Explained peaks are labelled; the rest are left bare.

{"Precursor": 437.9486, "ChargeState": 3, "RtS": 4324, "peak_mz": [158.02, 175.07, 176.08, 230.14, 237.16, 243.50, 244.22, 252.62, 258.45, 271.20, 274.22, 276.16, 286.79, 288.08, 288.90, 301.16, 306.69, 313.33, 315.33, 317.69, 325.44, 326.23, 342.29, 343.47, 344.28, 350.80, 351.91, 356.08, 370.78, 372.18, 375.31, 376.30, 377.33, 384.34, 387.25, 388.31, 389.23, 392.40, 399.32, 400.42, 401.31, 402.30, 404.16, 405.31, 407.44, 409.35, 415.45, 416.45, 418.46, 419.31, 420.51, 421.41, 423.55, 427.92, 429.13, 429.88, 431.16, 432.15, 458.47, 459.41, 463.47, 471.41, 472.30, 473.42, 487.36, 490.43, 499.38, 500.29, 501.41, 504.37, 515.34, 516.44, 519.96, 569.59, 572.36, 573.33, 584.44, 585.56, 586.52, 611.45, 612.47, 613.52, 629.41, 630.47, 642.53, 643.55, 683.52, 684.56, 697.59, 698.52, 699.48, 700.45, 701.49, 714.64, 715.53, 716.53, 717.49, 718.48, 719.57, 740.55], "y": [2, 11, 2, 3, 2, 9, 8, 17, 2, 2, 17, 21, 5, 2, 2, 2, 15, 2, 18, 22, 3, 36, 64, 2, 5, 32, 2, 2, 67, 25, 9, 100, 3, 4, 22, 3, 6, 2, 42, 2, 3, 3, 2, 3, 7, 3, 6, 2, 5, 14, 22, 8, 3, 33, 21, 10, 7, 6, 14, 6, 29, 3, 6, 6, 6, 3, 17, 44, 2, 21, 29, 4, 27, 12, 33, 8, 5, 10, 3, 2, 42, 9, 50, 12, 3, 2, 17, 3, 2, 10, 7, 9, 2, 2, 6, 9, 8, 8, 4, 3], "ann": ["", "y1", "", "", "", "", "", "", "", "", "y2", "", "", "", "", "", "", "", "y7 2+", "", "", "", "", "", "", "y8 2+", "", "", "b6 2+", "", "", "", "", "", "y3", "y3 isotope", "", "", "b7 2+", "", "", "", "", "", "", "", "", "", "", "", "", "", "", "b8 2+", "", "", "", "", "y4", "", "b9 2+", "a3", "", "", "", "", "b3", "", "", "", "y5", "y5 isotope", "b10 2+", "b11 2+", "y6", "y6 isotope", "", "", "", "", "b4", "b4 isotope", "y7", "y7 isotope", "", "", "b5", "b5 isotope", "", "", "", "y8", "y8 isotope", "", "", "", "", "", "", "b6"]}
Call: [+229.1629]-GIVLAGGGALVR
Assignment confidence: secure, 99%
Calculated mass: 1310.8237 Da
Error: +0.2 ppm
Matched intensity: 45%
Cleavages seen: 9 of 11
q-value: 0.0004
Taxon: Synechococcus elongatus
Neutral mass: 1310.824 Da
Stretches of unproven order: G1-V3

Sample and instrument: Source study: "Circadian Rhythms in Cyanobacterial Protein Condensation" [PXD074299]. Sample origin: Synechococcus elongatus PCC 7942 = FACHB-805. Sample details: strain: PCC 7942; time: dusk; extract: soluble supernatant fraction. The digest was prepared with trypsin. Peptides were fragmented with CID and the spectra were recorded on Orbitrap Fusion Lumos. The fragment scans are low resolution (about ±0.5 m/z).